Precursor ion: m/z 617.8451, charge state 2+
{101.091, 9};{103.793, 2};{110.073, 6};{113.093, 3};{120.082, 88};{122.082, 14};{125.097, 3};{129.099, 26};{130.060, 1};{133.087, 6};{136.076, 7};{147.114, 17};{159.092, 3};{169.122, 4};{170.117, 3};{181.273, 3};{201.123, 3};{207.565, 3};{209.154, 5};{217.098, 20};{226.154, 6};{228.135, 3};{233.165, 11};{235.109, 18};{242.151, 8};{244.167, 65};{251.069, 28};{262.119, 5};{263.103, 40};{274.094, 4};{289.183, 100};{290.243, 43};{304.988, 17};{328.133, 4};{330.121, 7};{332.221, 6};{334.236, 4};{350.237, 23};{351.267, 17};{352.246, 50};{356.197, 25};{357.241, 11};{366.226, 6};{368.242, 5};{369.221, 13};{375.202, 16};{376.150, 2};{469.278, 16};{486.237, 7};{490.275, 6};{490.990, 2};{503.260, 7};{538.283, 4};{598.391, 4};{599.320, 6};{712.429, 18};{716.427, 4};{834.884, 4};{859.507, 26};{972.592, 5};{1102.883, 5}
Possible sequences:
1. FDIFNLQIPK [0.99]
Mods: none | Chemical formula: C60H91N13O15 | Calculated monoisotopic mass: 1233.6758 Da | Precursor error: -0.1 ppm | Backbone bonds with an ion: 5 of 9 | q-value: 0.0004 | Taxon: Paramecium tetraurelia | Observed mass: 1233.676 Da | Residues whose order the peaks leave open: F1-D2, F4-N5, L6-I8
Matched peaks: 120.082 Imm-F, 244.167 y2, 263.103 b2, 859.507 y7, 235.109 a2, 147.114 y1, 469.278 int(NLQI), 375.202 int(IFN), 503.260 int(FNLQ), 226.154 y2-18, 972.592 y8, 598.391 y5

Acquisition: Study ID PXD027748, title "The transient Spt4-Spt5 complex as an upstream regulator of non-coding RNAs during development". The sample was taken from Paramecium tetraurelia. Sample details: material: whole-cell extract; time: beginning of sexual cycle (meiosis); medium: WGP medium, then starved; extract: anti-FLAG immunoprecipitate. Digestion of the proteins employed trypsin. The data come from Q Exactive.